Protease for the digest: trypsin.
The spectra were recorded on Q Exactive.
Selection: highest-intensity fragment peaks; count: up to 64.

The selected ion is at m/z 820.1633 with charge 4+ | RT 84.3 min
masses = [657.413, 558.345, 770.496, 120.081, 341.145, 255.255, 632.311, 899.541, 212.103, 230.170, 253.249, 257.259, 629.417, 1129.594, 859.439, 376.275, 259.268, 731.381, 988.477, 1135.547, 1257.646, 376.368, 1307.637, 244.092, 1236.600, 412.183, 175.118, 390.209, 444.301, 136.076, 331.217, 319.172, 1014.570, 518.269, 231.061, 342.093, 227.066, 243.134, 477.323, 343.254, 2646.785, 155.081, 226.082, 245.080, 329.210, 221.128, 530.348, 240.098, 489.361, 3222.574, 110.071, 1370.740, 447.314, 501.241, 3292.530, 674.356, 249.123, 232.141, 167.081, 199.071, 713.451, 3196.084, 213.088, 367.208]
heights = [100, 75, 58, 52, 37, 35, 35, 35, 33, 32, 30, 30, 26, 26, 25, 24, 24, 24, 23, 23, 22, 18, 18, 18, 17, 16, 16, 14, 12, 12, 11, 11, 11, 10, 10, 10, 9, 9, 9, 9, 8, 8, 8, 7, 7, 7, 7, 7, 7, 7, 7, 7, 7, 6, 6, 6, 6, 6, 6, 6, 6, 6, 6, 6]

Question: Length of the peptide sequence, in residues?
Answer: Its length is 27 residues.

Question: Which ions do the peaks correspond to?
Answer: y1 +R (175.118), y2 +G (232.141), y3 +S (319.172), y4 +A (390.209), y5 +Q (518.269), y6 +N (632.311), y7 +V (731.381), y8 +Q (859.439), y9 +E (988.477), y10 +F (1135.547), y11 +T (1236.600), y12 +A (1307.637), b1 +(tmt)-T (331.217), b2 +L (444.301), b3 +N (558.345), b4 +V (657.413), b5 +L (770.496), b6 +E (899.541), b7 +D (1014.570), b8 +D (1129.594), b9 +Q (1257.646), b10 +I (1370.740), y5-17 (501.241), a3 (530.348), a4 (629.417), int. PN (212.103), int. TF-28 (221.128), int. DD (231.061), int. LE (243.134), int. DQ (244.092), int. TF (249.123), int. PNE (341.145), int. PNEA (412.183), imm F (120.081), tag ion (230.170)

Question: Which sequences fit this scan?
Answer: (tmt)-TLNVLEDDQIIFPNEATFEQVNQASGR (90%)

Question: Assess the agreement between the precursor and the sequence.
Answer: The m/z calculates to 820.1689, so the error is -6.8 ppm.

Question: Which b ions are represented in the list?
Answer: b1, b2, b3, b4, b5, b6, b7, b8, b9 and b10.

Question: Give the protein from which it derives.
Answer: Regulatory particle non-ATPase (KIW84_070623, A0A9D4ZTU3, Pisum sativum), residues 58 to 84.

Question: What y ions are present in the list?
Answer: y1, y2, y3, y4, y5, y6, y7, y8, y9, y10, y11 and y12.